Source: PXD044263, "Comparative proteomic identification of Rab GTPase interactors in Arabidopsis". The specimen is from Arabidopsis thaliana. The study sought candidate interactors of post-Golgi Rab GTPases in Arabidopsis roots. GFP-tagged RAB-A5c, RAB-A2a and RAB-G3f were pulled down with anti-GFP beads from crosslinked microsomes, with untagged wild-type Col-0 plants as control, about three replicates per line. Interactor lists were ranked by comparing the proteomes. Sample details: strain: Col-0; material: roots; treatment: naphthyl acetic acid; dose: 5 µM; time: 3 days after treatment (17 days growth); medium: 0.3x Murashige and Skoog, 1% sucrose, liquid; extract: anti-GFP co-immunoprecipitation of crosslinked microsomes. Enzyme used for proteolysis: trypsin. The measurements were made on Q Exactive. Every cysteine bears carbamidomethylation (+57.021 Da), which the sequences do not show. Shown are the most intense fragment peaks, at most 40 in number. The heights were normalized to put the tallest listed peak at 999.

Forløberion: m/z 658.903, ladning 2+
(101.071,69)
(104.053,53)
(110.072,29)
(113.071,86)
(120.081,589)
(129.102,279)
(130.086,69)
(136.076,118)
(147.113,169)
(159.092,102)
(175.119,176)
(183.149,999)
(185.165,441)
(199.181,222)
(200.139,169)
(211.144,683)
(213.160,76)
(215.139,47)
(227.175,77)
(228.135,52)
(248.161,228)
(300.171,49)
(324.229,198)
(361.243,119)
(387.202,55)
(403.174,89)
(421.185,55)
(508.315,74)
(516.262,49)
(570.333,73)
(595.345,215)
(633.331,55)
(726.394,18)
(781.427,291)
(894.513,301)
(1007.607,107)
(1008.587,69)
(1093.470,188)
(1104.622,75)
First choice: LVPLLWSFITK [confident, 99%]
Mods: none
Theoretical neutral mass: 1315.7904 Da
Share of listed intensity explained: 81%
Neutral mass: 1315.791 Da
Annotated peaks:
| m/z | ion |
|---|---|
| 120.081 | imm. F |
| 129.102 | y1-H2O |
| 130.086 | y1-NH3 |
| 147.113 | y1 |
| 159.092 | imm. W |
| 183.149 | int. PL-CO |
| 185.165 | a2 |
| 199.181 | int. LL-CO |
| 211.144 | int. PL |
| 213.160 | b2 |
| 215.139 | int. IT |
| 227.175 | int. LL |
| 248.161 | y2 |
| 300.171 | int. LW |
| 324.229 | int. PLL |
| 361.243 | y3 |
| 387.202 | int. LWS |
| 403.174 | int. WSF-H2O |
| 421.185 | int. WSF |
| 508.315 | y4 |
| 595.345 | y5 |
| 781.427 | y6 |
| 894.513 | y7 |
| 1007.607 | y8 |